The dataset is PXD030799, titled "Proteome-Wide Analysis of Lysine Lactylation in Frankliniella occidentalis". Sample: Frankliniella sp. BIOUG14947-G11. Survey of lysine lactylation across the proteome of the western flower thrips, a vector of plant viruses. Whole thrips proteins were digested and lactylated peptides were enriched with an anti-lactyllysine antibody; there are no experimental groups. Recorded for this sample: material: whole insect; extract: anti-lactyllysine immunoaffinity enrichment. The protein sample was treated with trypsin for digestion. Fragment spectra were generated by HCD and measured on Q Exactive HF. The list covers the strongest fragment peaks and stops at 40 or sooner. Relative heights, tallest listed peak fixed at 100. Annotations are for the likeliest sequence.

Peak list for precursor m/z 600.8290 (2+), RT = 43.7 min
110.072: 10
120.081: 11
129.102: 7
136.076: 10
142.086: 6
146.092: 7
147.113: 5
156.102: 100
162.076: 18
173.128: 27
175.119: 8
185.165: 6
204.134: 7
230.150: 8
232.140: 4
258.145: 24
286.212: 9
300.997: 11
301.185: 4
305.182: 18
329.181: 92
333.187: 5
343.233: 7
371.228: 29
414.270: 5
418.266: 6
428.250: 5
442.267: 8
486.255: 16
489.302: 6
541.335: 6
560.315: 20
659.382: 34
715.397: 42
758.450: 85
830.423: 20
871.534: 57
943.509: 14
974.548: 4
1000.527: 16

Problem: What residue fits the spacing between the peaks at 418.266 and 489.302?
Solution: Gap: 71.036 | Match: alanine (A) | Residue mass: 71.037

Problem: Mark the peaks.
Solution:
147.113	y_1
204.134	y_2
305.182	y_3
418.266	y_4
489.302	y_5
715.397	y_7
830.423	y_8
943.509	y_9
1000.527	y_10
258.145	b_2
371.228	b_3
486.255	b_4
129.102	y_1-H2O
173.128	a_1
230.150	a_2
343.233	a_3

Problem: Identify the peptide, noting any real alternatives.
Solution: K(lac)GLDPEALTGK (probable)

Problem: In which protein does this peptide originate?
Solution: Troponin T isoform X4 (LOC113203196, A0A9C6UEJ9, Frankliniella occidentalis), residues 256 to 266.

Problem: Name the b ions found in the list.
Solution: b2, b3 and b4.

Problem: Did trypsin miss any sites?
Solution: No missed cleavages.